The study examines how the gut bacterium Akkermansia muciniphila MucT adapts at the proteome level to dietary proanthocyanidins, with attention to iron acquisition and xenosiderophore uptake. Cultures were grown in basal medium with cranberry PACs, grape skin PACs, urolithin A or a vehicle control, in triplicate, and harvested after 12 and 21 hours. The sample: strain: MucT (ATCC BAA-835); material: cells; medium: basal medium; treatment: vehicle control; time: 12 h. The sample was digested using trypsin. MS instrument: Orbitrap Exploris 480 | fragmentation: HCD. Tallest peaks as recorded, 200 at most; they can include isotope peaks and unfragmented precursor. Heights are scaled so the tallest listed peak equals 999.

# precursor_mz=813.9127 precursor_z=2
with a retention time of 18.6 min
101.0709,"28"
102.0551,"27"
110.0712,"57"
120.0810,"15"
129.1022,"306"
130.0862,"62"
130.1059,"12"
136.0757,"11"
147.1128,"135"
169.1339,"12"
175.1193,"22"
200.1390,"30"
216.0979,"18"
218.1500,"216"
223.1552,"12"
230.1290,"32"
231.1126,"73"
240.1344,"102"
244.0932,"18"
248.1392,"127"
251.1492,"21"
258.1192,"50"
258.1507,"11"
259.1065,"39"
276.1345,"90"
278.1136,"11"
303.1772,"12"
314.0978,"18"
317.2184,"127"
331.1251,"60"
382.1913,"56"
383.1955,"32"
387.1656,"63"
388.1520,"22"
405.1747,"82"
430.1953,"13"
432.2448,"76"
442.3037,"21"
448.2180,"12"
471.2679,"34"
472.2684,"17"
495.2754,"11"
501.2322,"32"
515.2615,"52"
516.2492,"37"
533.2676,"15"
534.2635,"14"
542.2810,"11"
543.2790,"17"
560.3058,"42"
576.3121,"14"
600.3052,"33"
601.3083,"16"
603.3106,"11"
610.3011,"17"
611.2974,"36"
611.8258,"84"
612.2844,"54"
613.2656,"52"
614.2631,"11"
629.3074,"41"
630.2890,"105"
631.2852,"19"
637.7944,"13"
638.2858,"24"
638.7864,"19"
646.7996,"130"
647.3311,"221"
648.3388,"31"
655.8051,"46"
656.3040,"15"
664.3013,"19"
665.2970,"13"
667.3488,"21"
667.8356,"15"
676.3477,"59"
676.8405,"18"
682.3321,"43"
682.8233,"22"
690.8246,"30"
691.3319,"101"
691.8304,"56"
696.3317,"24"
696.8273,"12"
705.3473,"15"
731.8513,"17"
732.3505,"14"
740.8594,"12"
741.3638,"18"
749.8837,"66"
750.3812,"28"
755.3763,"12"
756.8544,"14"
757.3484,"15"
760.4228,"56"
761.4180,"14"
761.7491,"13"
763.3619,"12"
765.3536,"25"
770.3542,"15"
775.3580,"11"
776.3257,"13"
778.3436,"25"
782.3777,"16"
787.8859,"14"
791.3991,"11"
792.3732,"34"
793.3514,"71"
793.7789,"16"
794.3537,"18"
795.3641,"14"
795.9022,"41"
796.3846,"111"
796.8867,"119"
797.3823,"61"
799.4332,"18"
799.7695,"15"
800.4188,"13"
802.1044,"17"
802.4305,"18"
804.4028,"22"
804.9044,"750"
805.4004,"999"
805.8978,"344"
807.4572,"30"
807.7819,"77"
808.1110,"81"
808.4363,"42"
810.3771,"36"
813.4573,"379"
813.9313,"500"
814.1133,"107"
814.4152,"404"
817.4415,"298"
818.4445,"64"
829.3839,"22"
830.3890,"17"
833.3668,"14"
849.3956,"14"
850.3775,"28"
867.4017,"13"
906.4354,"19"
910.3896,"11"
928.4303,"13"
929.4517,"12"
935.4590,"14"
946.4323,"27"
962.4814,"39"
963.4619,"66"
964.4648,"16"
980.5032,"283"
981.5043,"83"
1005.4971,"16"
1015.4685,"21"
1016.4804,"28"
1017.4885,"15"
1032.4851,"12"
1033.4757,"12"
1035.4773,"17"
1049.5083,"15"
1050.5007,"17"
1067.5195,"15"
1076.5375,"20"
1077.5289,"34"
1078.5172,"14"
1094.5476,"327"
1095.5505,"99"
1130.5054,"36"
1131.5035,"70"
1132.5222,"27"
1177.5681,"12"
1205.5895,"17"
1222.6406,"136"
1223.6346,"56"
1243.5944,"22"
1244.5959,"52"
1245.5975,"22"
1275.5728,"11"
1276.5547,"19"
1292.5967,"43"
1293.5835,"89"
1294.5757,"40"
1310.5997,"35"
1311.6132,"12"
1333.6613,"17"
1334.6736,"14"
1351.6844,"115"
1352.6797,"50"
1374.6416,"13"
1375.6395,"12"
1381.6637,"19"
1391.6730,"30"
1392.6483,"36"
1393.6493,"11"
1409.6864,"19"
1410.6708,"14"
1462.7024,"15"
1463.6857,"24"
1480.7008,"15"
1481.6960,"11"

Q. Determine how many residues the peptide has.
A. The peptide has 14 residues.

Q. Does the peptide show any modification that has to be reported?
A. Modifications to report: none.

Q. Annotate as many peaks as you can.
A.
  147.1128 y1 +K
  218.1500 y2 +A
  317.2184 y3 +V
  432.2448 y4 +D
  560.3058 y5 +Q
  647.3311 y6 +S
  760.4228 y7 +L
  817.4415 y8 +G
  980.5032 y9 +Y
  1094.5476 y10 +N
  1222.6406 y11 +K
  611.8258 y11++
  1351.6844 y12 +E
  676.3477 y12++
  749.8837 y13++ +F
  276.1345 b2 +QF
  405.1747 b3 +E
  533.2676 b4 +K
  810.3771 b6 +NY
  867.4017 b7 +G
  1067.5195 b9 +LS
  534.2635 b9++
  1310.5997 b11 +QD
  655.8051 b11++
  1480.7008 b13 +VA
  740.8594 b13++
  129.1022 y1-H2O
  130.0862 y1-NH3
  200.1390 y2-H2O
  543.2790 y5-NH3
  799.4332 y8-H2O
  800.4188 y8-NH3
  1076.5375 y10-H2O
  1077.5289 y10-NH3
  603.3106 y11-NH3++
  667.8356 y12-NH3++
  741.3638 y13-NH3++
  259.1065 b2-NH3
  387.1656 b3-H2O
  388.1520 b3-NH3
  515.2615 b4-H2O
  516.2492 b4-NH3
  629.3074 b5-H2O
  630.2890 b5-NH3
  792.3732 b6-H2O
  793.3514 b6-NH3
  849.3956 b7-H2O
  850.3775 b7-NH3
  962.4814 b8-H2O
  963.4619 b8-NH3
  1049.5083 b9-H2O
  1177.5681 b10-H2O
  1292.5967 b11-H2O
  1293.5835 b11-NH3
  646.7996 b11-H2O++
  1392.6483 b12-NH3
  696.3317 b12-H2O++
  1462.7024 b13-H2O
  1463.6857 b13-NH3
  731.8513 b13-H2O++
  101.0709 a1
  248.1392 a2
  782.3777 a6
  804.9044 precursor-H2O++
  805.4004 precursor-NH3++
  216.0979 internal-SQ
  244.0932 internal-QD
  278.1136 internal-NY
  331.1251 internal-SQD
  430.1953 internal-SQDV
  448.2180 internal-NYGL
  102.0551 immonium E
  120.0810 immonium F
  136.0757 immonium Y
  130.1059 y1-H2O isotope
  648.3388 y6 isotope
  656.3040 b11++ isotope
  696.8273 b12-H2O++ isotope
  732.3505 b13-H2O++ isotope
  750.3812 y13++ isotope
  794.3537 b6-NH3 isotope
  795.3641 b6-NH3 2nd isotope
  805.8978 precursor-NH3++ isotope
  818.4445 y8 isotope
  964.4648 b8-NH3 isotope
  981.5043 y9 isotope
  1095.5505 y10 isotope
  1223.6346 y11 isotope
  1294.5757 b11-NH3 isotope
  1311.6132 b11 isotope
  1352.6797 y12 isotope
  1393.6493 b12-NH3 isotope
  1481.6960 b13 isotope

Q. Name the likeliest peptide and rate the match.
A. QFEKNYGLSQDVAK
Certainty: secure
Lower-ranked matches: none close
Likely interfering peptide: IMHLDSVNDEPAQR [z=2] - y1 175.1193, y2 303.1772, b3 382.1913, y4 471.2679, b4 495.2754, b5 610.3011, y7 829.3839, y10 1130.5054, y11 1243.5944